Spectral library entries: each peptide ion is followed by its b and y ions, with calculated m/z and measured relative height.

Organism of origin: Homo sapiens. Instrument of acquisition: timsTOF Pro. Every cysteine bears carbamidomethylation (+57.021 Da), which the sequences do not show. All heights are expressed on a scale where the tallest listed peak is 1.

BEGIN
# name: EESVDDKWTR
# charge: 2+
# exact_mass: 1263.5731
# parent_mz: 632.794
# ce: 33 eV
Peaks
259.092 0.092 "b2"
276.167 0.334 "y2"
445.193 0.228 "b4"
462.246 0.371 "y3"
590.341 0.658 "y4"
675.247 0.218 "b6"
705.368 0.446 "y5"
803.342 0.384 "b7"
820.395 1.000 "y6"
919.463 0.240 "y7"
989.421 0.171 "b8"
1006.495 0.446 "y8"
1135.538 0.072 "y9"
END

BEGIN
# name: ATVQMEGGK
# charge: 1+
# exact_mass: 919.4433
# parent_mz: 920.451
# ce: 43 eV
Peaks
390.198 0.346 "y4"
521.239 0.414 "y5"
531.260 0.278 "b5"
649.297 1.000 "y6"
717.324 0.602 "b7"
748.366 0.421 "y7"
END

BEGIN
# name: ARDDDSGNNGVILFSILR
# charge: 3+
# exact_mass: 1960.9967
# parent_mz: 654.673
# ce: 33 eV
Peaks
374.739 0.336 "y6^2+"
401.287 0.194 "y3"
458.199 0.250 "b4"
473.186 0.269 "b9^2+"
488.319 0.269 "y4"
501.697 1.000 "b10^2+"
573.226 0.403 "b5"
635.388 0.313 "y5"
660.258 0.216 "b6"
717.280 0.519 "b7"
748.472 0.287 "y6"
831.323 0.313 "b8"
861.556 0.325 "y7"
945.366 0.082 "b9"
960.624 0.216 "y8"
1002.387 0.261 "b10"
1017.646 0.246 "y9"
1101.456 0.220 "b11"
END

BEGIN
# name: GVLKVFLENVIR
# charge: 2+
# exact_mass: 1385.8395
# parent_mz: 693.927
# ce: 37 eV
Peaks
288.203 1.000 "y2"
497.345 0.453 "b5"
630.357 0.616 "y5"
743.441 0.447 "y6"
890.509 0.931 "y7"
989.578 0.377 "y8"
1117.673 0.440 "y9"
END

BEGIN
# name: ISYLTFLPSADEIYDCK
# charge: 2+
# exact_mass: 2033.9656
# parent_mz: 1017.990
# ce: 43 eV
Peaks
578.318 0.693 "b5"
725.387 1.000 "b6"
838.471 0.664 "b7"
1197.509 0.679 "y10"
1310.593 0.357 "y11"
END